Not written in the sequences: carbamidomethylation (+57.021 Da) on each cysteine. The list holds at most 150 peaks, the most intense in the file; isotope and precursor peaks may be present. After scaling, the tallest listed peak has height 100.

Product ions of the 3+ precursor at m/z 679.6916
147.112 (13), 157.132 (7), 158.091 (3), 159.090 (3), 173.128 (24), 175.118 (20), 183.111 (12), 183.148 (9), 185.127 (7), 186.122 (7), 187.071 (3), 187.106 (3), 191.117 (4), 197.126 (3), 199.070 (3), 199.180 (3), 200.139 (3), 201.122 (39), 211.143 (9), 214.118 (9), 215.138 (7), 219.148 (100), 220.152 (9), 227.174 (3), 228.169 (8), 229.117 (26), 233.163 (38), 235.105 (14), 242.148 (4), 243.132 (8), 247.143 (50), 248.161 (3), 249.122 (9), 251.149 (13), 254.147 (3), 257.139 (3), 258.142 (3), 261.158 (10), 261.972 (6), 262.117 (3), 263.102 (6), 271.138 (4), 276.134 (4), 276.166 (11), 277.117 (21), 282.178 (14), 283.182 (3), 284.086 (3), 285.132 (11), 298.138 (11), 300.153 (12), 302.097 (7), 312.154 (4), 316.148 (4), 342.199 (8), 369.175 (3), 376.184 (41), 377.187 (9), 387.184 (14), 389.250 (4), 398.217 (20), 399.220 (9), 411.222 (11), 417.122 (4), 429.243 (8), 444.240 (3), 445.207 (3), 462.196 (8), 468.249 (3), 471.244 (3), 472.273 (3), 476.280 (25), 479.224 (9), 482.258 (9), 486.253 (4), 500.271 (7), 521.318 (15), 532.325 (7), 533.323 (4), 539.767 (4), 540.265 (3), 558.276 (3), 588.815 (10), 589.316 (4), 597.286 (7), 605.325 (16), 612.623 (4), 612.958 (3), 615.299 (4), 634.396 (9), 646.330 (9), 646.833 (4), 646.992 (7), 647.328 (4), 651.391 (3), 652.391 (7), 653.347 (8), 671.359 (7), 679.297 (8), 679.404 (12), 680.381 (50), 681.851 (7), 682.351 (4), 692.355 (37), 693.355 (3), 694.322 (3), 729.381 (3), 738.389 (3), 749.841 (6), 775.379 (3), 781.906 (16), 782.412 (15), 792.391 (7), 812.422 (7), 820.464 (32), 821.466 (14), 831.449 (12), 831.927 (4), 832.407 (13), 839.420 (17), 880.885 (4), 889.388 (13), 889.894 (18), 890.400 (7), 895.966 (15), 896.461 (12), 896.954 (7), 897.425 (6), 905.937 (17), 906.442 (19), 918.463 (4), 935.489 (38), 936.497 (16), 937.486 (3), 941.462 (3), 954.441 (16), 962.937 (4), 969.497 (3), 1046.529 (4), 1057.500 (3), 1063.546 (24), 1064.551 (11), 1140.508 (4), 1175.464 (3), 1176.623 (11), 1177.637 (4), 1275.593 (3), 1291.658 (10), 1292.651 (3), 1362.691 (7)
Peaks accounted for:
147.11 → y1
521.32 → y4
261.16 → y4++
634.40 → y5
820.46 → y7
935.49 → y8
468.25 → y8++
1063.55 → y9
1176.62 → y10
588.82 → y10++
1291.66 → y11
646.33 → y11++
1362.69 → y12
681.85 → y12++
738.39 → y13++
781.91 → y14++
831.45 → y15++
895.97 → y16++
969.50 → y17++
247.14 → b2
376.18 → b3
918.46 → y8-NH3
1046.53 → y9-NH3
729.38 → y13-H2O++
219.15 → a2
284.09 → internal-N[+0.9840]GE-H2O
298.14 → internal-EVS-H2O
300.15 → internal-LAD
302.10 → internal-N[+0.9840]GE
316.15 → internal-EVS
387.18 → internal-SLAD
220.15 → a2 isotope
377.19 → b3 isotope
589.32 → y10++ isotope
646.83 → y11++ isotope
682.35 → y12++ isotope
782.41 → y14++ isotope
821.47 → y7 isotope
896.46 → y16++ isotope
936.50 → y8 isotope
1064.55 → y9 isotope
1292.65 → y11 isotope
Best hit: VFEVSLADLQN[+0.9840]GEIAFRK (confidence 99%)
Modified residues: deamidation on N11
Chemical formula: C92H145N23O29
Cleavages seen: 14 of 17
Protein match: Small ribosomal subunit protein eS1 (TRIADDRAFT_36460, B3S6Y0)
Neutral mass: 2036.053 Da

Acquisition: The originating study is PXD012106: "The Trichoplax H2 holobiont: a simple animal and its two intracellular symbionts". The sample derives from Trichoplax sp. H2. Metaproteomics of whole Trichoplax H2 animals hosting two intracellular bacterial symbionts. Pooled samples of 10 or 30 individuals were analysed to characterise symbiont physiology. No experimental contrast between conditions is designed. Sample details: material: whole animals. The peptides come from proteins digested with trypsin. Acquisition: HCD on Q Exactive.